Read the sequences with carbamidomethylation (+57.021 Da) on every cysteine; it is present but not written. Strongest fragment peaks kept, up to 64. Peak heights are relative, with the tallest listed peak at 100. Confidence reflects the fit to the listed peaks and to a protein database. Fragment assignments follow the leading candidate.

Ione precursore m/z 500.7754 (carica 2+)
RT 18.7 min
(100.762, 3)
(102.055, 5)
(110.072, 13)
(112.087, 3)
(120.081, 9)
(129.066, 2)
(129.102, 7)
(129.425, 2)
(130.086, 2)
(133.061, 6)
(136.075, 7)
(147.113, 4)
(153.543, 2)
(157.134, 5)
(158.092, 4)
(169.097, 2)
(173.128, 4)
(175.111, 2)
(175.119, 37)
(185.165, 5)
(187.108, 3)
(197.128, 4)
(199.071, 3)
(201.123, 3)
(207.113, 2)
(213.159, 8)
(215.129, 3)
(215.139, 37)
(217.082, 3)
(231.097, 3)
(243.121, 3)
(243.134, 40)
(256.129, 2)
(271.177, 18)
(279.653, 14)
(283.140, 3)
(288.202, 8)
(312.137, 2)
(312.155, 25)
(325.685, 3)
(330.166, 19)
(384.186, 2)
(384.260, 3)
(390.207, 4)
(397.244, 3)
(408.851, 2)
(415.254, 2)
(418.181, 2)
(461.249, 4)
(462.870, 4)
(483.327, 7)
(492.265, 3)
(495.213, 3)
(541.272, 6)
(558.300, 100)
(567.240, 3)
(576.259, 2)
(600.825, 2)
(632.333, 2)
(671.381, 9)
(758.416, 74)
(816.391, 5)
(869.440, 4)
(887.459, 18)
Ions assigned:
| m/z | ion |
|---|---|
| 175.119 | y1 +R |
| 390.207 | y3 +SQ |
| 461.249 | y4 +A |
| 558.300 | y5 +P |
| 279.653 | y5++ |
| 671.381 | y6 +L |
| 758.416 | y7 +S |
| 887.459 | y8 +E |
| 243.134 | b2 +IE |
| 330.166 | b3 +S |
| 158.092 | y1-NH3 |
| 541.272 | y5-NH3 |
| 869.440 | y8-H2O |
| 312.155 | b3-H2O |
| 215.139 | a2 |
| 492.265 | prec-NH3++ |
| 169.097 | internal PA |
| 173.128 | internal SL-CO |
| 199.071 | internal ES-H2O |
| 201.123 | internal SL |
| 217.082 | internal ES |
| 256.129 | internal PAS |
| 384.186 | internal PASQ |
| 102.055 | immonium E |
| 112.087 | immonium R-NH3 |
Possible identities: {"IESLPASQR": 0.99}
Mods: none | Formula: C42H73N13O15 | Monoisotopic mass: 999.5349 Da | Precursor mass error: +1.3 ppm | Matched intensity: 72% | From protein: Isocitrate dehydrogenase [NADP] 2 (icd-2, O53611) | Taxon: Mycobacterium tuberculosis | Neutral mass: 999.536 Da

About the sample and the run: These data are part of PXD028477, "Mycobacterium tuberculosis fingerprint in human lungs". Organisms in this study: Homo sapiens and Mycobacterium tuberculosis H37Rv. Recorded for this sample: material: exhaled breath condensate; extract: total protein, trypsin digest. Proteins were digested with trypsin. Spectra from Q Exactive HF-X.